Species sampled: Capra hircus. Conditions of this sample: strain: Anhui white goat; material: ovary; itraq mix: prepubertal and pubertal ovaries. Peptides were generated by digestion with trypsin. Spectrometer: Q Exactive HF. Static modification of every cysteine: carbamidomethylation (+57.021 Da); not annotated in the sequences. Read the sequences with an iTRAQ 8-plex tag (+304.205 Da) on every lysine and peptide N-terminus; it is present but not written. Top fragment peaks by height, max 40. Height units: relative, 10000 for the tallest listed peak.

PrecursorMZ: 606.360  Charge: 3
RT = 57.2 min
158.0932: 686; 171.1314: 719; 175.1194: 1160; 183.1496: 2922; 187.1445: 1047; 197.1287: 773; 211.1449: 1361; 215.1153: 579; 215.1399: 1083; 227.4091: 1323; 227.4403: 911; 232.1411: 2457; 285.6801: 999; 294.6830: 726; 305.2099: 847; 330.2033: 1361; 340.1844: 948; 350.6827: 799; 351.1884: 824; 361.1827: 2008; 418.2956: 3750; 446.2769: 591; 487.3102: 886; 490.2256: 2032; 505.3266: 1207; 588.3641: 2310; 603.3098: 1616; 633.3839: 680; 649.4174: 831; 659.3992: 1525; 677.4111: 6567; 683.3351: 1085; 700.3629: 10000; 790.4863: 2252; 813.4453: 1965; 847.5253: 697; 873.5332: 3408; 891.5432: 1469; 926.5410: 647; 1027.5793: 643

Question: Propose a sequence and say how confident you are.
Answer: LSTAITLLPLEEGR
Probability: 0.99

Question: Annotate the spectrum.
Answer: y1-NH3 = 158.0932, y1 = 175.1194, internal LP-CO = 183.1496, internal IT-CO = 187.1445, internal IT-H2O = 197.1287, internal LP = 211.1449, y2-NH3 = 215.1153, internal IT = 215.1399, y2 = 232.1411, whole tag = 305.2099, internal PLE = 340.1844, y6²⁺ = 350.6827, y3 = 361.1827, b1 = 418.2956, y4 = 490.2256, b2 = 505.3266, b3-H2O = 588.3641, y5 = 603.3098, a4 = 649.4174, b4-H2O = 659.3992, b4 = 677.4111, y6-NH3 = 683.3351, y6 = 700.3629, y7 = 813.4453, b6-H2O = 873.5332, b6 = 891.5432, y8 = 926.5410, y9 = 1027.5793

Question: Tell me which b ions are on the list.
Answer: b1, b2, b4 and b6.

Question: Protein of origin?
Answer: Pleckstrin homology-like domain family B member 1 (A0A8C2XXX1), residues 50 to 63 (other genes whose proteins hold it: 6).

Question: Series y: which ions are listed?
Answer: y1, y2, y3, y4, y5, y6, y7, y8 and y9.

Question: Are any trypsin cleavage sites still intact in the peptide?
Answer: None were missed.